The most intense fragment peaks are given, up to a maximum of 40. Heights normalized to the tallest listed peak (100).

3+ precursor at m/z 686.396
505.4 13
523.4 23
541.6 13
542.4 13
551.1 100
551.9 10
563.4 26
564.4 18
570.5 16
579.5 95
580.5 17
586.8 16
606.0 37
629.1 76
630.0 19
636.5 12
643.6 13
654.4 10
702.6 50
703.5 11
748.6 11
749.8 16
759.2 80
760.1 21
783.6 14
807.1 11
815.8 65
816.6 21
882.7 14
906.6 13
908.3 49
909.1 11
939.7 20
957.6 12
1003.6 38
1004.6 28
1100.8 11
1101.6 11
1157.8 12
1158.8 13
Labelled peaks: y11^2+ at 551.1, y12^2+ at 579.5, y15^2+ at 759.2, y13^2+ at 629.1, y16^2+ at 815.8, y14^2+ at 702.6, y18^2+ at 908.3, y10 at 1003.6, y18^3+ at 606.0, y10 13C at 1004.6, y5 at 563.4, b5-H2O at 523.4, b9-H2O at 939.7, y17^3+ at 586.8, y19^3+ at 643.6, y9 at 906.6, y12 at 1157.8, b9 at 957.6, y7 at 748.6, y11 at 1100.8, b6 at 654.4
Call: EIGKILFVGPPGTGKTTVSR (prob. 99%)
Monoisotopic mass: 2056.1681 Da
Share of listed intensity explained: 74%
Cleavages seen: 13 of 19
Residues the ladder does not order: G12-T13, G14-K15, T16-R20

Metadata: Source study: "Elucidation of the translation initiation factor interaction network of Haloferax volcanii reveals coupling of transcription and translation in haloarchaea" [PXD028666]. Material from Haloferax volcanii was analysed. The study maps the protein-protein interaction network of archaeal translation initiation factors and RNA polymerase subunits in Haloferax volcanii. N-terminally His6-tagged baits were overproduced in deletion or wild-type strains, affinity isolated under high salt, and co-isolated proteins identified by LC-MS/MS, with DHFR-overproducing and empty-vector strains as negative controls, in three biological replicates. The sample: material: cytoplasmic extract, nickel affinity eluate; extract: His6-tag co-affinity isolation, tryptic digest. Proteins were cut into peptides with trypsin. MS2 spectra: CID, acquired on LTQ Orbitrap Velos. The fragment scans are low resolution (about ±0.5 m/z).